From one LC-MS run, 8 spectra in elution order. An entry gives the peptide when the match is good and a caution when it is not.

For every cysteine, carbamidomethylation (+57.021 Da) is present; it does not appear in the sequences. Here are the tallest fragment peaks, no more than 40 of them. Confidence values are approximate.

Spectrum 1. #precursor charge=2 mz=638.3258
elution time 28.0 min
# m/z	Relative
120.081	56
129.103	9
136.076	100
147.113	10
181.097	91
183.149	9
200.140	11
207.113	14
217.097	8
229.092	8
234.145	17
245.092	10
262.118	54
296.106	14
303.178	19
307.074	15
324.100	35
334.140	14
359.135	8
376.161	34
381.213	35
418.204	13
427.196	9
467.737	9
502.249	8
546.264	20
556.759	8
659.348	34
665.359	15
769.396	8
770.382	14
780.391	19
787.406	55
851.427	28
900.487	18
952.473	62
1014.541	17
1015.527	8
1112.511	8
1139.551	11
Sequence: FNNIQLQDAGR, probability 0.99
Observed mass: 1274.637 Da
Fragment annotation: 120.08 Imm-F, 245.09 b2-NH3, 262.12 b2, 303.18 y3, 359.14 b3-NH3, 376.16 b3, 418.20 y4, 546.26 y5, 659.35 y6, 769.40 y7-H2O, 770.38 y7-NH3, 787.41 y7, 900.49 y8, 1014.54 y9
Looks chimeric with: YCTADNGIFSK (2+, m/z 638.29): 147.11 y1, 234.15 y2, 324.10 b2, 381.21 y3, 665.36 y6, 780.39 y7, 851.43 y8, 952.47 y9, 1112.51 y10

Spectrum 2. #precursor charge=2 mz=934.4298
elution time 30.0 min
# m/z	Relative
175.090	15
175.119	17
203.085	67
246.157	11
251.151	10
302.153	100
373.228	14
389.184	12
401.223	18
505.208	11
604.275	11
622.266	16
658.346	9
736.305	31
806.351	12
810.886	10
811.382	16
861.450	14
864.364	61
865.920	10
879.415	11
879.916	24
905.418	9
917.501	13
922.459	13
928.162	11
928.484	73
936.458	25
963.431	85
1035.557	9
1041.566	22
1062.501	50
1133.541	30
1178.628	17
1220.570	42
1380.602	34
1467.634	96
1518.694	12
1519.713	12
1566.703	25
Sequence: MAVVSCSAVVQNSCEAR, probability 0.99
Observed mass: 1866.845 Da
Fragment annotation: 175.09 a2, 175.12 y1, 203.09 b2, 246.16 y2, 302.15 b3, 373.23 a4, 401.22 b4, 622.27 y5, 736.31 y6, 806.35 b8, 864.36 y7, 905.42 b9, 963.43 y8, 1062.50 y9, 1133.54 y10, 1220.57 y11, 1380.60 y12, 1467.63 y13, 1566.70 y14

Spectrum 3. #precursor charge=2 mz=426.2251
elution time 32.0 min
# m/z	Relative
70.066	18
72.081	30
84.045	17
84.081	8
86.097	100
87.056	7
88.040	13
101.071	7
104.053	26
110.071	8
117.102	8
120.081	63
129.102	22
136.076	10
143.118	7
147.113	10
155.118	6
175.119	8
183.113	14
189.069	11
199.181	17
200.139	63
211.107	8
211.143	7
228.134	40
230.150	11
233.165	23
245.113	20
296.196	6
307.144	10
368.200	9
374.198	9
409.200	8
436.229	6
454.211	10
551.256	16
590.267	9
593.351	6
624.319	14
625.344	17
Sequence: NLGIFCK, probability 0.90
Observed mass: 850.436 Da
Fragment annotation: 84.08 Imm-K-NH3, 86.10 Imm-L/I, 87.06 a1, 120.08 Imm-F, 129.10 y1-H2O, 147.11 y1, 200.14 a2, 211.11 b2-NH3, 228.13 b2, 307.14 y2, 454.21 y3, 624.32 y5

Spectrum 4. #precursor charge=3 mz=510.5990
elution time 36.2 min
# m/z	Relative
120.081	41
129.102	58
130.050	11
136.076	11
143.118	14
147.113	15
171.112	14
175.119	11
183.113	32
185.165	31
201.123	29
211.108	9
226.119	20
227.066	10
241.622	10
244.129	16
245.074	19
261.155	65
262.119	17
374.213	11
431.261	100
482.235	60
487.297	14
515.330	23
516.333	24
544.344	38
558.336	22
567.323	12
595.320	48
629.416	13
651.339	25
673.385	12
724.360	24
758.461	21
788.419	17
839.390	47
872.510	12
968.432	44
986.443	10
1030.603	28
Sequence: EVDRLEDELGINK, probability 0.99
Observed mass: 1528.775 Da
Fragment annotation: 129.10 y1-H2O, 143.12 LG-CO internal, 147.11 y1, 171.11 LG internal, 201.12 a2, 211.11 b2-H2O, 241.62 b4-H2O 2+, 244.13 y2-NH3, 261.16 y2, 431.26 y4, 482.24 b4-H2O, 544.34 y5, 595.32 b5-H2O, 651.34 y11 2+, 673.39 y6, 724.36 b6-H2O, 788.42 y7, 839.39 b7-H2O, 968.43 b8-H2O, 986.44 b8

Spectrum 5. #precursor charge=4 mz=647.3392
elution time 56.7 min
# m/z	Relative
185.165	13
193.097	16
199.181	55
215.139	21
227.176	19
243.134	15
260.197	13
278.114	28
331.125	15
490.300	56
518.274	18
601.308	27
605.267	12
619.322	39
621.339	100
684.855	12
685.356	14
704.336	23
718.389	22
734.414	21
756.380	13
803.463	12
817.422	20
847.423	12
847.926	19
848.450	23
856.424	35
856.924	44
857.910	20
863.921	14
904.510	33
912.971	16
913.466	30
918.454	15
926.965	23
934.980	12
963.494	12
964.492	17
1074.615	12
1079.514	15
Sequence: KGGGFATVSSAYKEQLNNLMTTLR, probability 0.90
Observed mass: 2585.328 Da
Fragment annotation: 215.14 TL internal, 490.30 y4, 518.27 b6, 601.31 b7-H2O, 619.32 b7, 621.34 y5, 718.39 b8, 756.38 b15 2+, 918.45 b18-NH3 2+, 926.97 b18 2+, 934.98 y16 2+, 963.49 b11

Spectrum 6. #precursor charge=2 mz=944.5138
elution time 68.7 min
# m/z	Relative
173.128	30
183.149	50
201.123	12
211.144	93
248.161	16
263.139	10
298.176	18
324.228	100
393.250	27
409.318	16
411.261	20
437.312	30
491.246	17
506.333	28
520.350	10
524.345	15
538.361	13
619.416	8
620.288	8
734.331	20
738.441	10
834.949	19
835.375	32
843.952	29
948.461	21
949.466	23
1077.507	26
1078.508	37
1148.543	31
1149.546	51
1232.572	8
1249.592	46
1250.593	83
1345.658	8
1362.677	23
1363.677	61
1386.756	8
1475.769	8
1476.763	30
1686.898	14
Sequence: MLSAVSQQIQTIQEALK, probability 0.60 / anything else, probability 0.40
Observed mass: 1887.013 Da
Fragment annotation: 1386.76 y12

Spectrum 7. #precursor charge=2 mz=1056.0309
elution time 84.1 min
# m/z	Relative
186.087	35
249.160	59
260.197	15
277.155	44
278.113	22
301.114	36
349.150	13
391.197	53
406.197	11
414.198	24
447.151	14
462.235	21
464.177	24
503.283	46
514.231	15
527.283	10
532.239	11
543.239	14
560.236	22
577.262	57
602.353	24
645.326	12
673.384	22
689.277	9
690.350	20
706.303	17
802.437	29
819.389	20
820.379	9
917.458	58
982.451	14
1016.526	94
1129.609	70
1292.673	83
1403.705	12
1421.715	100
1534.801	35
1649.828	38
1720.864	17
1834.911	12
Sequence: LYNADIEYIVDEAVNEIK, probability 0.99
Observed mass: 2110.047 Da
Fragment annotation: 186.09 NA internal, 249.16 a2, 260.20 y2, 277.16 b2, 278.11 YN internal, 301.11 NAD internal, 349.15 YNA internal, 391.20 b3, 406.20 IEY internal, 414.20 NADI internal, 462.24 b4, 464.18 YNAD internal, 503.28 y4, 560.24 b5-NH3, 577.26 b5, 602.35 y5, 673.38 y6, 690.35 b6, 802.44 y7, 819.39 b7, 917.46 y8, 982.45 b8, 1016.53 y9, 1129.61 y10, 1292.67 y11, 1403.71 y12-H2O, 1421.72 y12, 1534.80 y13, 1649.83 y14, 1720.86 y15, 1834.91 y16

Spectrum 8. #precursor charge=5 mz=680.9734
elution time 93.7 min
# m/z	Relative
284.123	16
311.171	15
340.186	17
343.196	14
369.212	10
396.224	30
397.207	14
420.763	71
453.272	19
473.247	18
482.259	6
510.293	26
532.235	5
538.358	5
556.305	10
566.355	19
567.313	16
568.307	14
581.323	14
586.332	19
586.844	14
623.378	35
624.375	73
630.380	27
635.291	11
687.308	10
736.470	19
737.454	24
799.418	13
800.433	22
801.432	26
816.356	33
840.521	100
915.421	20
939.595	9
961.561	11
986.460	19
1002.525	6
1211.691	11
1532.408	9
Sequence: ALAECAAEVAPDALIGIITNPVNSAVPIAAEVLK, probability 0.60 / anything else, probability 0.40
Observed mass: 3399.831 Da
Fragment annotation: 284.12 APD internal, 311.17 NPV internal, 397.21 EVAP internal, 420.76 y8 2+, 482.26 PIAAE internal, 510.29 PDALI internal, 567.31 PDALIG internal, 568.31 PVNSAV internal, 630.38 y6, 687.31 b7, 816.36 b8, 840.52 y8, 915.42 b9, 939.60 y9, 986.46 b10, 1211.69 y12

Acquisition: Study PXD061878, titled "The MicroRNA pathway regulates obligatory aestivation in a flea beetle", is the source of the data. Sample from Psylliodes chrysocephalus. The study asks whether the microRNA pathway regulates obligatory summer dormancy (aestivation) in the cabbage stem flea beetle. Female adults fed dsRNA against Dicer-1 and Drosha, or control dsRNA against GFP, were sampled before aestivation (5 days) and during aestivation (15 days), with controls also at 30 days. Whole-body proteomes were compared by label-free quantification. Recorded for this sample: material: whole body, adult females (pool of 4). Enzyme used for proteolysis: trypsin. The instrument in this experiment was Q Exactive; ions were fragmented by HCD.